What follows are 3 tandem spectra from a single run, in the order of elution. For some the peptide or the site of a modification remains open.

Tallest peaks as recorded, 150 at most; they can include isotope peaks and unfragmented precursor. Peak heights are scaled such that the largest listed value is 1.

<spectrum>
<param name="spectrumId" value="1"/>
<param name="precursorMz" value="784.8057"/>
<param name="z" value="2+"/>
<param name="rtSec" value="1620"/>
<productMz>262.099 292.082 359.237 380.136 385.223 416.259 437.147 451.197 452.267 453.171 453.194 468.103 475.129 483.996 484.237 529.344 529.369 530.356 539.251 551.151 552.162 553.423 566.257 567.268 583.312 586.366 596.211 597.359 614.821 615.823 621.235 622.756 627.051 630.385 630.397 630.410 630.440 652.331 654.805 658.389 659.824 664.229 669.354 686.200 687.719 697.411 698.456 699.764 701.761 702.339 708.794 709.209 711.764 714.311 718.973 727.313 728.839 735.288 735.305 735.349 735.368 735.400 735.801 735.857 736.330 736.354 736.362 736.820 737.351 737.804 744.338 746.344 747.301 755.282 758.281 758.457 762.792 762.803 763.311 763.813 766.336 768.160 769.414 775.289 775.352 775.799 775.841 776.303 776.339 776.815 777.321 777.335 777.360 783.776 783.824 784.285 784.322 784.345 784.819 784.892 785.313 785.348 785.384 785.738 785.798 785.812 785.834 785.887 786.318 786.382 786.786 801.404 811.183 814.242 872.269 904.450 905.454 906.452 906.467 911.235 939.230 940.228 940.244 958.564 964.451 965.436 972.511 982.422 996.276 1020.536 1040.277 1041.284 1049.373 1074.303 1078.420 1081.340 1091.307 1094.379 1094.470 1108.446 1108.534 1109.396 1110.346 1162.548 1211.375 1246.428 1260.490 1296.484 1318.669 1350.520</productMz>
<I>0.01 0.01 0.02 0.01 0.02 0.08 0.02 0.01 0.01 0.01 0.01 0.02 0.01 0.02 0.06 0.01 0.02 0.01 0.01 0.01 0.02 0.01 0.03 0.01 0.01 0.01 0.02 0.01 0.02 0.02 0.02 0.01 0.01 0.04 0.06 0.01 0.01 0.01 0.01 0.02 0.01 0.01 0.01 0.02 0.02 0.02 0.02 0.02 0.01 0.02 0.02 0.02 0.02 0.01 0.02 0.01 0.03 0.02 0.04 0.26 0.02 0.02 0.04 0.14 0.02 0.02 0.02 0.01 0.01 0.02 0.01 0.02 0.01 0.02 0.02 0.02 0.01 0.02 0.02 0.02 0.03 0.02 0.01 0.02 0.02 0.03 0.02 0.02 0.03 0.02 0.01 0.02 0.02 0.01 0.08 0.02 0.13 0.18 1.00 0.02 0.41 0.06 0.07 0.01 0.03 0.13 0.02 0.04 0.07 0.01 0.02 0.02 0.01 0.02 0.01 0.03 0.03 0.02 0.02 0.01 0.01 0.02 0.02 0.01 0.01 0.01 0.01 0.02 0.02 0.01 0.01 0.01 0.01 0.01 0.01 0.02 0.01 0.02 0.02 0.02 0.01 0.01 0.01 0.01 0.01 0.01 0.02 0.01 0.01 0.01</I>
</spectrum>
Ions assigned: no assignments
Candidate: unknown

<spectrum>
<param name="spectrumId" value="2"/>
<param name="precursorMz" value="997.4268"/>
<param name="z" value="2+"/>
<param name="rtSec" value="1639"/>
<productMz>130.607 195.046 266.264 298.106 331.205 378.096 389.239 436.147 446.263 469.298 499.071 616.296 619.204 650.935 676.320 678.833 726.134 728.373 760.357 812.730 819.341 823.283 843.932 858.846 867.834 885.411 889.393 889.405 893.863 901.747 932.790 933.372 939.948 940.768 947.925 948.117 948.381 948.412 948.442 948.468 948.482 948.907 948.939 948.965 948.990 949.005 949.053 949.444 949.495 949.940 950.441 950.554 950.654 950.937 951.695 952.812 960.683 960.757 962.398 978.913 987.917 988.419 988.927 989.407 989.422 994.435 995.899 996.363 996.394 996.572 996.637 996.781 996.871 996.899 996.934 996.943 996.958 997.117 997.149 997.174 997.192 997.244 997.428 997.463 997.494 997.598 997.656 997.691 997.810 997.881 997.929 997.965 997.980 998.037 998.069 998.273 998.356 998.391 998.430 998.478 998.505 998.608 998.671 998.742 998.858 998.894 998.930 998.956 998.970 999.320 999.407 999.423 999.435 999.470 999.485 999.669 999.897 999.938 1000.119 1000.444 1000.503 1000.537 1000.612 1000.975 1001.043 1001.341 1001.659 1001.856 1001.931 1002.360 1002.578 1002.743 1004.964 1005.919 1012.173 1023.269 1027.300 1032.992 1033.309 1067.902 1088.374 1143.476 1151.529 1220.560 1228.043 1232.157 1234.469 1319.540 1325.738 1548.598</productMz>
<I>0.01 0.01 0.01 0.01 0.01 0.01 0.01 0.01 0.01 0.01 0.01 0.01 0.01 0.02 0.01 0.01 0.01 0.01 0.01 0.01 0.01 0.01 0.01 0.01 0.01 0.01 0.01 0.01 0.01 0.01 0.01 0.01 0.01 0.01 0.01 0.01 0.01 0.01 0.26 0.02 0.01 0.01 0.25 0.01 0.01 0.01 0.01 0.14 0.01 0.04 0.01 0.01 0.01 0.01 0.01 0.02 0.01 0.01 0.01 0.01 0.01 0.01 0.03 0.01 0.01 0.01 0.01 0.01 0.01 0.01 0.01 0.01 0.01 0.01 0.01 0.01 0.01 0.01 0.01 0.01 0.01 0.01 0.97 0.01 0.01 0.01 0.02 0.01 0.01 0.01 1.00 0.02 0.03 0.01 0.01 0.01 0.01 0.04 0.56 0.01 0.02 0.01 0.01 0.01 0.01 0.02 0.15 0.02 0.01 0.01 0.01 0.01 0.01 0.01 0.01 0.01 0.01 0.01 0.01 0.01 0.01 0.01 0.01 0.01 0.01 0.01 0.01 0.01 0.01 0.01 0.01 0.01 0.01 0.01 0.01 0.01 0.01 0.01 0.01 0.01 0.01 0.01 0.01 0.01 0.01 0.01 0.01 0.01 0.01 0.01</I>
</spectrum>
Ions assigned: 997.428 parent++ | 948.442 parent-H3PO4++ | 988.927 parent-NH3++ | 446.263 y4 | 1151.529 b9 | 867.834 b14++ | 389.239 y3 | 889.405 b7 | 989.422 parent-NH3++ M+1 | 676.320 y6 | 1220.560 b10-H3PO4 | 1548.598 b12 | 760.357 b6 | 1234.469 y10
Candidate: PVRDEYEYVS[+79.9663]DDGELK, 0.60

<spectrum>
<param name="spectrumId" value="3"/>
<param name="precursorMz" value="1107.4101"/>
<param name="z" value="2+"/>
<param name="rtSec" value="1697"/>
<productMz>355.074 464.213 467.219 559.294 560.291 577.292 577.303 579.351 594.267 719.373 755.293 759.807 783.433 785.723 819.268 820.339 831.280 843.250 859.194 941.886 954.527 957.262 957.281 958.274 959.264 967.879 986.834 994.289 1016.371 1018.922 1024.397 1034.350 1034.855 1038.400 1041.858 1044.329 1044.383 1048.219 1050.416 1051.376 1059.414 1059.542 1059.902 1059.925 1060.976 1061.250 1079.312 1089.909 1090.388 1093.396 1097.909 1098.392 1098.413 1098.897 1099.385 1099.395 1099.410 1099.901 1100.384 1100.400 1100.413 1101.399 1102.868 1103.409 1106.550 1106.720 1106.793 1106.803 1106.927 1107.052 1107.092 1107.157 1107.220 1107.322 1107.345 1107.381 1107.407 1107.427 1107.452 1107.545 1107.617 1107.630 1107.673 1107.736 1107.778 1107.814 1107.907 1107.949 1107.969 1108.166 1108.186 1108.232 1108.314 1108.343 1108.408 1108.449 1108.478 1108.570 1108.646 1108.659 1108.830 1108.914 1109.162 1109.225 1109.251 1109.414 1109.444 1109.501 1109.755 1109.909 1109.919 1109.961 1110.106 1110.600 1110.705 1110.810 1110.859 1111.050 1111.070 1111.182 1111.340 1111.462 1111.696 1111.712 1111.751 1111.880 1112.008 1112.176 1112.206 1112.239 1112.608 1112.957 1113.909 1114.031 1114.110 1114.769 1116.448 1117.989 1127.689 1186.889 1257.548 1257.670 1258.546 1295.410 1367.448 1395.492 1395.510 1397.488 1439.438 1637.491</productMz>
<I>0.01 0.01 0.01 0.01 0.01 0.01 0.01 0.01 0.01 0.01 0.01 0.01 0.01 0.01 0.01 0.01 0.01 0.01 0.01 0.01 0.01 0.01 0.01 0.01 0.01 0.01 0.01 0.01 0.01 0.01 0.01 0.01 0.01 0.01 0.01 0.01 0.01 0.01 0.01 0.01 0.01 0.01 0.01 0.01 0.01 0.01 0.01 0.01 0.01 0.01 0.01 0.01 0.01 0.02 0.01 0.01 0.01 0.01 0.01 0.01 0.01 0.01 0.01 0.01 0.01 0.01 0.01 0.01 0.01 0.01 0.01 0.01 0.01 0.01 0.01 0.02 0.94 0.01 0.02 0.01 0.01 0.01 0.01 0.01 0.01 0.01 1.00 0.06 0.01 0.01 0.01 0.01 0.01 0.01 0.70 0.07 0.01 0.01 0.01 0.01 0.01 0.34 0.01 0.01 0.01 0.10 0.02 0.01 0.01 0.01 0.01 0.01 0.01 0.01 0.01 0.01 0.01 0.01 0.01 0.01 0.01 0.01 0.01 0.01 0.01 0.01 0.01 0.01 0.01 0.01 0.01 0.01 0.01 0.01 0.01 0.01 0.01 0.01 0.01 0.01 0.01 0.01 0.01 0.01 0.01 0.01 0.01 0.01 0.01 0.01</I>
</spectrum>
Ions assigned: 1107.407 parent++ | 1098.897 parent-NH3++ | 1099.901 parent-NH3++ M+2 | 1041.858 y15-H2O++ | 1099.395 parent-NH3++ M+1 | 1098.392 parent-H2O++ | 577.303 y5 | 1034.350 b15++ | 1100.400 parent-NH3++ M+3 | 559.294 y5-H2O | 843.250 b5 | 1044.329 b7 | 464.213 y4 | 957.281 b6 | 1034.855 b15++ M+1 | 819.268 b11++ | 820.339 y6 | 1295.410 b9 | 1637.491 b11 | 1257.548 y10
Candidate: LEY[+79.9663]NY[+79.9663]NSHNVY[+79.9663]IMADK, 0.95
Calculated monoisotopic mass: 2212.7979 Da; Matched intensity: 27%; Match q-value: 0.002; Source protein: Green fluorescent protein (GFP, P42212)

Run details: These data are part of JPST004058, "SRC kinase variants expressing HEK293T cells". Species sampled: Homo sapiens. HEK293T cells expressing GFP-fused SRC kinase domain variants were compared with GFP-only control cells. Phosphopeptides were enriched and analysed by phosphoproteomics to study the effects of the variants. The sample: strain: HEK293T; material: cell lysate; extract: TiO2 phosphopeptide enrichment. Enzymatic digestion was performed using trypsin.